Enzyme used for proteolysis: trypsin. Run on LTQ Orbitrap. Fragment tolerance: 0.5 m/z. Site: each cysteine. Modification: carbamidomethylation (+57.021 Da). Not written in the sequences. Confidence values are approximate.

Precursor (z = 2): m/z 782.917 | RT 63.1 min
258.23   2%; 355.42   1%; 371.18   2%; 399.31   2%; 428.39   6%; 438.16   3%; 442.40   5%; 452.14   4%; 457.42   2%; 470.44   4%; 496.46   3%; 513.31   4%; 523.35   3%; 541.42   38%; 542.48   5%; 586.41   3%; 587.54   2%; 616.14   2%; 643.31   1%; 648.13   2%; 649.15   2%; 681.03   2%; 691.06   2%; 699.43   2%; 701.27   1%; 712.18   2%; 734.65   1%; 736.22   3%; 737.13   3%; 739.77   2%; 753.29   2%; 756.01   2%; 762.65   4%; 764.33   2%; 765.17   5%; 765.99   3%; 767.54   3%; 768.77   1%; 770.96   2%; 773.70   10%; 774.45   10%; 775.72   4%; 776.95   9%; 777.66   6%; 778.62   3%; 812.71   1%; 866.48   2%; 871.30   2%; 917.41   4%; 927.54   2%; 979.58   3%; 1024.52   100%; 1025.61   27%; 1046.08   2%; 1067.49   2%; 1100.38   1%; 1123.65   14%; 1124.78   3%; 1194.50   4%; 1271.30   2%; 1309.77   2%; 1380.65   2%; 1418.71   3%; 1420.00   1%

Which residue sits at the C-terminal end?
Lysine (K).

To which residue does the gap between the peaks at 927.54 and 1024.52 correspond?
The gap equals 96.98 and corresponds to proline (P), which has a residue mass of 97.05.

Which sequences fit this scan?
#1 IAADAVPDLLEYFK (confident, 99%)

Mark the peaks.
457.42 is y3, 586.41 is y4, 699.43 is y5, 927.54 is y7, 1024.52 is y8, 1123.65 is y9, 1194.50 is y10, 1380.65 is y12, 371.18 is b4, 442.40 is b5, 541.42 is b6, 866.48 is b9, 979.58 is b10, 1418.71 is b13, 523.35 is b6-18, 513.31 is a6, 773.70 is prec-18^2+, 542.48 is b6 M+1, 1025.61 is y8 M+1, 1124.78 is y9 M+1

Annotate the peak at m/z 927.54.
For m/z 927.54, the assignment is y7: the last 7 residues (DLLEYFK), charge 1+.

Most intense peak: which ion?
The m/z 1024.52 peak is y8, meaning the last 8 residues (PDLLEYFK), charge 1+.

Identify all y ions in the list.
y3, y4, y5, y7, y8, y9, y10 and y12.